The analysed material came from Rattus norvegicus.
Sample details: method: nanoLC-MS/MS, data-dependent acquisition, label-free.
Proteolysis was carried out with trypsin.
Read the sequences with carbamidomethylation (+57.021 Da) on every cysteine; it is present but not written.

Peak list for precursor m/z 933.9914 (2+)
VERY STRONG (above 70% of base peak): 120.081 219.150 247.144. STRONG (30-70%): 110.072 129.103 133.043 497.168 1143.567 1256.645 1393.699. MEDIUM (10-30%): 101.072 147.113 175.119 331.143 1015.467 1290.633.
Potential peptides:
1) VFVQHIDVLENSLGFK with a sodium ion in place of a proton (+21.982 Da) (unlocalised) [40%]
Fragment annotation:
m/z 247.144: b2
m/z 120.081: immonium F
m/z 219.150: a2
m/z 1143.567: y10
m/z 110.072: immonium H
m/z 129.103: y1-H2O
m/z 1256.645: y11
m/z 1393.699: y12
m/z 147.113: y1
m/z 101.072: immonium Q